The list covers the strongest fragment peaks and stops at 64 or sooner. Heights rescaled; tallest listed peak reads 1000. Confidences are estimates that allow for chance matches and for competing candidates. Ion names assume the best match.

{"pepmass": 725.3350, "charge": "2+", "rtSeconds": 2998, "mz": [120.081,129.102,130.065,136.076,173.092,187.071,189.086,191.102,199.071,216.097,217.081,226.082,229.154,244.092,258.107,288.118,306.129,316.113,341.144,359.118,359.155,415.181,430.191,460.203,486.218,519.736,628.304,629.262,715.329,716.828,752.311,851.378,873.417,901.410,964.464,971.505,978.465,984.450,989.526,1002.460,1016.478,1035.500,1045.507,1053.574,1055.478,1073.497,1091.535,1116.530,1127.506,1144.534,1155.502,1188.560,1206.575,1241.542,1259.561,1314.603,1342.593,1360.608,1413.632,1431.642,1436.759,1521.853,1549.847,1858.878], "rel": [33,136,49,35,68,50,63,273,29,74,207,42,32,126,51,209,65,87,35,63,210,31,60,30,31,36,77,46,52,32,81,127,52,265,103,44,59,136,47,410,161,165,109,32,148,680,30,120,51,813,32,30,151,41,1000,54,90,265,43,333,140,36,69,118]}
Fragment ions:
191.102	y2
306.129	y3
978.465	y9
1091.535	y10
1206.575	y11
244.092	b2
359.118	b3
628.304	b5
715.329	b6
901.410	b7
1002.460	b8
1073.497	b9
1144.534	b10
1259.561	b11
1360.608	b12
173.092	y2-H2O
288.118	y3-H2O
359.155	y4-H2O
430.191	y5-H2O
1188.560	y11-H2O
226.082	b2-H2O
984.450	b8-H2O
1055.478	b9-H2O
1127.506	b10-NH3
1241.542	b11-H2O
1342.593	b12-H2O
216.097	a2
873.417	a7
1045.507	a9
189.086	DT-CO internal
199.071	DT-H2O internal
217.081	DT internal
258.107	AAD internal
Best match: NEDLRSWTAADTA
Match probability: 99%
Molecular formula: C60H92N18O24
Calculated mass: 1448.6532 Da
Share of listed intensity explained: 72%
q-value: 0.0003
Order not shown by the fragments: N1-E2
Looks chimeric with: ADEVALVDVM(ox)EDK [z=2] - b2 187.071, b3 316.113, b4 415.181, b5 486.218, y6 752.311, y7 851.378, y8 964.464, y9 1035.500

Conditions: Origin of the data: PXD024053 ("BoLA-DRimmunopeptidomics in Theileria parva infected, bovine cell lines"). The sample was sourced from Bos taurus. A protease was not used on the sample before the peptides were measured.